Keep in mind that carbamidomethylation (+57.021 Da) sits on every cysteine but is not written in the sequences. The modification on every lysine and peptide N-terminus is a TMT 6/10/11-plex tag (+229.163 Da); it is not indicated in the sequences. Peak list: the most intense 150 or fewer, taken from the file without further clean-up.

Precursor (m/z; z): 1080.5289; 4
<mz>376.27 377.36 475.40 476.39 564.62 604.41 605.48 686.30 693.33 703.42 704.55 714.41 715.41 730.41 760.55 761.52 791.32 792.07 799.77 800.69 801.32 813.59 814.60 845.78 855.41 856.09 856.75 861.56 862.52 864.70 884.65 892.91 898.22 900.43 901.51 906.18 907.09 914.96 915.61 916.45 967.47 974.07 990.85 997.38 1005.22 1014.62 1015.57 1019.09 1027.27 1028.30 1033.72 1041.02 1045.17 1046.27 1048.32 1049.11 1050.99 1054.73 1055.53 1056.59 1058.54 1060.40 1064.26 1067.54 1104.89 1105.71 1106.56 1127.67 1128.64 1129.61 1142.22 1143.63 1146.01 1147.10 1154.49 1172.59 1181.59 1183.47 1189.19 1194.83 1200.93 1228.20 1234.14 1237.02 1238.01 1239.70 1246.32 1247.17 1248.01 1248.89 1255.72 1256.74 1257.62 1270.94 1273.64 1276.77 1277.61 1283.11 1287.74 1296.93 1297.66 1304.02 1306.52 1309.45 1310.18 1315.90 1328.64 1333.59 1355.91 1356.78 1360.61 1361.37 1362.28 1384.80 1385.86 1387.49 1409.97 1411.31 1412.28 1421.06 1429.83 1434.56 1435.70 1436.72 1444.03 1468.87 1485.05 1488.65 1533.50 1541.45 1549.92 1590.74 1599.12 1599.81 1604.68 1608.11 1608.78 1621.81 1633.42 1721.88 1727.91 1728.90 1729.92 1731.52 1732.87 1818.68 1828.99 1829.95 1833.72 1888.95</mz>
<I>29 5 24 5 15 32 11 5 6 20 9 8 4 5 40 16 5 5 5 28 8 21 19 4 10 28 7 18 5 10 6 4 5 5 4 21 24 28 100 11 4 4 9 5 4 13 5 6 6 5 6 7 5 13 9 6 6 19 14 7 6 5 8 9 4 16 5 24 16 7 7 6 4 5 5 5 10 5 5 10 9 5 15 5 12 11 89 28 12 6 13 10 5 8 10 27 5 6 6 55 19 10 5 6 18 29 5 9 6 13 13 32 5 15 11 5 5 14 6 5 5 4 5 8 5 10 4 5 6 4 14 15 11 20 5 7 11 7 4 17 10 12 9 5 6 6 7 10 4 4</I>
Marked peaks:
y1 376.27
y2 475.40
y3 604.41
y4 703.42
y5 760.55
y6 861.56
y8 1105.71
y10 1333.59
y18^2 1147.10
y20^2 1246.32
y21^2 1296.93
y22^2 1360.61
y23^2 1411.31
b5 714.41
b6 813.59
b7 900.43
b8 1014.62
b9 1127.67
b10 1255.72
b11 1384.80
b13 1599.81
b14 1727.91
b15 1828.99
y31-18^2 1829.95
b18-18^2 1054.73
a11 1356.78
y1 M+1 377.36
y2 M+1 476.39
y3 M+1 605.48
y4 M+1 704.55
b5 M+1 715.41
y5 M+1 761.52
y6 M+1 862.52
b8 M+1 1015.57
y8 M+1 1106.56
b9 M+1 1128.64
b11 M+1 1385.86
b14 M+1 1728.90
Top hit: VQGEAVSNIQENTQTPTVQEESEEEEVDETGVEVK (confidence 0.99)
Modified residues: only the fixed ones
Monoisotopic mass: 4318.0866 Da
Intensity explained: 37%
Bonds covered: 20 of 34
From protein: Nascent polypeptide-associated complex subunit alpha (NACA, Q13765)
Protein positions: 145-179
Organism: Homo sapiens
Residues the ladder does not order: V1-A5, P16-T17, V18-E25, E26-V27, D28-E29

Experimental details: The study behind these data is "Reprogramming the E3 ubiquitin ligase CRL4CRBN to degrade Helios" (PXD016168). The sample comes from Homo sapiens. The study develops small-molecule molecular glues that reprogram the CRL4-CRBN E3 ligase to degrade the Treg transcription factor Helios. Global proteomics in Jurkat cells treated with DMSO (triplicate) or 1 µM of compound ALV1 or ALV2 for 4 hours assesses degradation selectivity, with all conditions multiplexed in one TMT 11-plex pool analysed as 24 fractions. Experimental condition: run type: fraction series; strain: Jurkat; material: cells; health: T-cell acute lymphoblastic leukemia cell line; time: 4 hours; tmt channels: vehicle (DMSO) x3, ALV1 1 µM, ALV2 1 µM; fraction: 11. Protein cleavage by trypsin. Setup: Orbitrap Fusion Lumos, CID. MS2 resolution: low (0.5 m/z tolerance).